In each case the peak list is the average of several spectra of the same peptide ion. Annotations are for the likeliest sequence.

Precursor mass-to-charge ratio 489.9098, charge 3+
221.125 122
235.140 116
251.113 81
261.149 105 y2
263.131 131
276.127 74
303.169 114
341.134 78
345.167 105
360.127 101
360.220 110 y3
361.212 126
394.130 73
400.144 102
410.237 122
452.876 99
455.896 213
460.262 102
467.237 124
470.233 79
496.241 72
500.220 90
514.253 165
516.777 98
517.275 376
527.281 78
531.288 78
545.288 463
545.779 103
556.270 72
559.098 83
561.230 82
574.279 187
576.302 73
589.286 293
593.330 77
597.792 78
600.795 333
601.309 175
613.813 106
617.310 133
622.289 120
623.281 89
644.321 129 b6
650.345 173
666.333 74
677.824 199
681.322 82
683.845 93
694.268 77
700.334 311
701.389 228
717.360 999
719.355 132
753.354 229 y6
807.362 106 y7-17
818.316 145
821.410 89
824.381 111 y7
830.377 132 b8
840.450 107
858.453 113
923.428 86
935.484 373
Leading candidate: KVEESAADFMVNK
Est. probability: 90%
Alternative assignments: none in contention
Modifications: none; Monoisotopic mass: 1466.7075 Da; Backbone bonds with an ion: 5 of 12; Order not shown by the fragments: K1-A6, F9-M10, N12-K13

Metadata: This sample is of Zea mays origin. Fragmentation = CID.